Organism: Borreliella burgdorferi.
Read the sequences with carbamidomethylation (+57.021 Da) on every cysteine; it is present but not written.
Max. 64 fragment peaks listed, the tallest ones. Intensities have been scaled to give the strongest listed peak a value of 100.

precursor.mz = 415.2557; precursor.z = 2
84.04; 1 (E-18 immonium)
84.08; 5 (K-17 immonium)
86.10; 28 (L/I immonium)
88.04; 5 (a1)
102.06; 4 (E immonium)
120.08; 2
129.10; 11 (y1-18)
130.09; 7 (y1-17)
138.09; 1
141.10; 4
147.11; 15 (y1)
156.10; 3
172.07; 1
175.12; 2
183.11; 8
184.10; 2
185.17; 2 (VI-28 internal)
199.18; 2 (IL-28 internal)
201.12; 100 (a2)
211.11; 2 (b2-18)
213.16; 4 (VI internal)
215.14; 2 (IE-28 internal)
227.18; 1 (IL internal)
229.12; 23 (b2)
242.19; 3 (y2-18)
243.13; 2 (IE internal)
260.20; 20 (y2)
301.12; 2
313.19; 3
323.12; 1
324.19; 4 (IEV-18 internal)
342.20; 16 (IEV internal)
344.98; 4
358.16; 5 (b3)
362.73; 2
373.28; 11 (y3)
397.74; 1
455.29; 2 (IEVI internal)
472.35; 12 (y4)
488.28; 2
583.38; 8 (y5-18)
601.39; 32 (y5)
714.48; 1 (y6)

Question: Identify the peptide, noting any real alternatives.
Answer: {"N[Deamidated]IEVILK": "99%"}

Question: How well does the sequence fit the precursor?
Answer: Against the calculated m/z of 415.2551, the error is +1.4 ppm.

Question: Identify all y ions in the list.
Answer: y1, y2, y3, y4, y5 and y6.

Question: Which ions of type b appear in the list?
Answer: b2 and b3.